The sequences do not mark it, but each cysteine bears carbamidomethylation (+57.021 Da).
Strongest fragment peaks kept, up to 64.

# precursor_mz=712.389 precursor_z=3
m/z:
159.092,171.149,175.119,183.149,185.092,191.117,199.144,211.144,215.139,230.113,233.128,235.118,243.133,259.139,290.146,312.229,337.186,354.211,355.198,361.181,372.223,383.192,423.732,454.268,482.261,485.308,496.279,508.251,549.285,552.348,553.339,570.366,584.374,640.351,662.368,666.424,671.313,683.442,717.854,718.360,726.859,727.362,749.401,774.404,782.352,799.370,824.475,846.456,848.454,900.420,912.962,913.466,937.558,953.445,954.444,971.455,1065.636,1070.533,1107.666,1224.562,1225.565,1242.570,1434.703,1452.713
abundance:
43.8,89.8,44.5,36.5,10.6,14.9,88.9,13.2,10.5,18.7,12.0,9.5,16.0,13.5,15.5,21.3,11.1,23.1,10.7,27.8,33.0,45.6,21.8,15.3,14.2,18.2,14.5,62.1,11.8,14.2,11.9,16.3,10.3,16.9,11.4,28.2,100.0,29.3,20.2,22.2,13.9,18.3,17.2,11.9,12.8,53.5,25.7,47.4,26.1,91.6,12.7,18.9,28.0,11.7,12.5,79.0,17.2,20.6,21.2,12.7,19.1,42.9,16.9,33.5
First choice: VVLSK(carb)LPIGDVATQYFADR
How sure: about even
Other possibilities: (carb)-VVLSKLPIGDVATQYFADR - about even
The peaks do not settle the modification site.
Protein: T-complex protein 1 subunit eta (CCT7, Q99832); Position in protein: 288-306; Organism: Homo sapiens; Neutral mass: 2134.145 Da
Assigned peaks, taking the likeliest candidate: 171.15 [a2]; 175.12 [y1]; 183.15 [internal LP-CO]; 199.14 [b2]; 211.14 [internal LP]; 230.11 [internal TQ]; 259.14 [internal SK(carb)]; 290.15 [y2]; 312.23 [b3]; 354.21 [internal LSK(carb)-H2O]; 361.18 [y3]; 372.22 [internal LSK(carb)]; 383.19 [internal PIGD]; 482.26 [internal PIGDV]; 485.31 [internal LSK(carb)L]; 508.25 [y4]; 552.35 [b5-H2O]; 553.34 [b5-NH3]; 570.37 [b5]; 666.42 [b6-NH3]; 671.31 [y5]; 683.44 [b6]; 717.85 [y13-H2O++]; 718.36 [y13-H2O++ isotope]; 726.86 [y13++]; 727.36 [y13++ isotope]; 774.40 [y14-H2O++]; 782.35 [y6-NH3]; 799.37 [y6]; 900.42 [y7]; 953.45 [y8-H2O]; 954.44 [y8-NH3]; 971.46 [y8]; 1065.64 [b10]; 1070.53 [y9]; 1224.56 [y11-H2O]; 1225.57 [y11-H2O isotope]; 1242.57 [y11]; 1434.70 [y13-H2O]; 1452.71 [y13]

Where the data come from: Sample organism: Homo sapiens. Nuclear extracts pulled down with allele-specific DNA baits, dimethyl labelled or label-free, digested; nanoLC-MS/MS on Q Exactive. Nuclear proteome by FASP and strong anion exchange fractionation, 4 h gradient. Experimental condition: strain: LoVo. Protease: trypsin. How were the ions fragmented? By HCD.